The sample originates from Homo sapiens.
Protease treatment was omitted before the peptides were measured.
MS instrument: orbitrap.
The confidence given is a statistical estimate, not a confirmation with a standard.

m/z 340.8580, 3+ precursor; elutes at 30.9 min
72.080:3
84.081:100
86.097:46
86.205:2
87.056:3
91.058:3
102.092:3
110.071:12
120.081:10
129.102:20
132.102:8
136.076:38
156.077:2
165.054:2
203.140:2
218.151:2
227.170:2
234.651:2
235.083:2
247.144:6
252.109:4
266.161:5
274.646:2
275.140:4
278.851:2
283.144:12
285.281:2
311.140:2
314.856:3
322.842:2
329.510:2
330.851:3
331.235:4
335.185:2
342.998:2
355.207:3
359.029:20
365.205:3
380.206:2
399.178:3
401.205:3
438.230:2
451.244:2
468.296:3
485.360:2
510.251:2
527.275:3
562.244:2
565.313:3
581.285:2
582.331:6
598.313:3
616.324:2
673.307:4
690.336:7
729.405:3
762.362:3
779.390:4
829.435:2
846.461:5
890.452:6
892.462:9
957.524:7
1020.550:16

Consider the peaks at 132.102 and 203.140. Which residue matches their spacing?
The distance between the peaks is 71.038, which fits the residue mass of alanine (A), 71.037.

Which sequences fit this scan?
KYFNHKAL
Assignment confidence: near certain, 99%

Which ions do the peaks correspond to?
84.081 (Imm-K-NH3); 86.097 (Imm-L/I); 136.076 (Imm-Y); 110.071 (Imm-H); 120.081 (Imm-F); 892.462 (y7); 132.102 (y1); 690.336 (b5); 582.331 (y5); 275.140 (b2-NH3); 331.235 (y3); 673.307 (b5-NH3); 365.205 (y6²⁺); 527.275 (internal FNHK); 401.205 (b6-NH3²⁺); 399.178 (internal FNH); 87.056 (Imm-N); 565.313 (y5-NH3); 468.296 (y4); 729.405 (y6); 234.651 (y4²⁺); 335.185 (precursor-NH3³⁺); 380.206 (internal NHK); 203.140 (y2); 438.230 (y7-NH3²⁺); 451.244 (internal NHKA); 562.244 (internal YFNH)

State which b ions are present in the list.
b5.

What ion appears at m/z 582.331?
m/z 582.331: y5, the last 5 residues (NHKAL), charge 1+.

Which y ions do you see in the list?
y1, y2, y3, y4, y5, y6 and y7.